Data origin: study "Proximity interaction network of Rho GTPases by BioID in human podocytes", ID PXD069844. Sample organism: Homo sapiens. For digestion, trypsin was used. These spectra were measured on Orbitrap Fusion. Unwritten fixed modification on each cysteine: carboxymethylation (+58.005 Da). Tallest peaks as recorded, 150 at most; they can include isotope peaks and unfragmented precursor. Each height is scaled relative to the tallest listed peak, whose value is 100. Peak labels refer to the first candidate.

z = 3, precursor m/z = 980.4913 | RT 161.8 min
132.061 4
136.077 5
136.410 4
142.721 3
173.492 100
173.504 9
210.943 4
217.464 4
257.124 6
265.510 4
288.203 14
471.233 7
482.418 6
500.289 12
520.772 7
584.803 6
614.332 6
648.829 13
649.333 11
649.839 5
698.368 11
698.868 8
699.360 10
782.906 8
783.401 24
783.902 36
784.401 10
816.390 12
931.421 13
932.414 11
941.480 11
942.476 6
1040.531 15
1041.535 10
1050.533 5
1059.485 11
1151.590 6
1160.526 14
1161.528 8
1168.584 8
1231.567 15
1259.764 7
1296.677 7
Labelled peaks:
y2 +LR: 288.203
y4 +PD: 500.289
y5 +N: 614.332
y7 +SD: 816.390
y8 +D: 931.421
y9 +Q: 1059.485
y10 +T: 1160.526
y11 +A: 1231.567
b8++: 471.233
b9 +V: 1040.531
b9++: 520.772
b10 +Q: 1168.584
b10++: 584.803
b11 +Q: 1296.677
b11++: 648.829
b12++ +V: 698.368
y17-H2O++: 941.480
b10-NH3: 1151.590
b11++ 13C: 649.333
b11++ 13C2: 649.839
b12++ 13C: 698.868
b9 13C: 1041.535
y10 13C: 1161.528
ID: [Formyl]-KPSETQELVQQVLSLATQDSDNPDLR
Estimated probability: 0.70
Next best: KPS[Formyl]ETQELVQQVLSLATQDSDNPDLR (prob. 0.05)
Localization is not certain.